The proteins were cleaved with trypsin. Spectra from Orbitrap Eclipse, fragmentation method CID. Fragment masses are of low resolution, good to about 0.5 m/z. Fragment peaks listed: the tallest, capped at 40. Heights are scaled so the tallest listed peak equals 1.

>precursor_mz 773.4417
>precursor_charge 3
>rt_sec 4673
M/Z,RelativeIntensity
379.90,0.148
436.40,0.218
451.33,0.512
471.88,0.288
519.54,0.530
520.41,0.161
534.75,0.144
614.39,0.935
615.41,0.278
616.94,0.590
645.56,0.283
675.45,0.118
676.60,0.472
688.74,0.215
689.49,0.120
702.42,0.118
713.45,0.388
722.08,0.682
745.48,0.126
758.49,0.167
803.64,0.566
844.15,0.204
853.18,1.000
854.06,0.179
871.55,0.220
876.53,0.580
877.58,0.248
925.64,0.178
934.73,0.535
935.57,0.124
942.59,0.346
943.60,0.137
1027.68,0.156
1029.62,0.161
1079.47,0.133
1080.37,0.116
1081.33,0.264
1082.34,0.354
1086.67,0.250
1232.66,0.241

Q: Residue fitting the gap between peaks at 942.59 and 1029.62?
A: The spacing comes out at 87.03. That corresponds to serine (S), residue mass 87.03.

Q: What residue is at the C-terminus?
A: It is lysine (K).

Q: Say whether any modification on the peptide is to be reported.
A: Yes, the following: a TMTpro tag on the N-terminus, carbamidomethylation on C11 and a TMTpro tag on K16.

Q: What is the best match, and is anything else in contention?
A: {"[+304.2071]-TPALALASGPC[+57.0215]VYVYK[+304.2071]": 0.99}

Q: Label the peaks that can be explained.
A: b5²⁺ (379.90); b6²⁺ (436.40); y1 (451.33); b7²⁺ (471.88); b9-H2O²⁺ (534.75); y2 (614.39); y2 isotope (615.41); y7²⁺ (616.94); y8²⁺ (645.56); y9²⁺ (688.74); y3 (713.45); b12²⁺ (722.08); b5 (758.49); b13²⁺ (803.64); b14-H2O²⁺ (844.15); b14²⁺ (853.18); b6 (871.55); y4 (876.53); y4 isotope (877.58); b15-H2O²⁺ (925.64); b15²⁺ (934.73); b7 (942.59); b7 isotope (943.60); b8 (1029.62); b9 (1086.67); y7 (1232.66)

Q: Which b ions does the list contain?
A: b5, b6, b7, b8, b9, b12, b13, b14 and b15.

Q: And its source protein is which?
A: BBSome complex member BBS1 (BBS1, Q8NFJ9), residues 101 to 116.

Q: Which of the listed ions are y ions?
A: y1, y2, y3, y4, y7, y8 and y9.

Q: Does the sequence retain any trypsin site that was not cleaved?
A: There are none.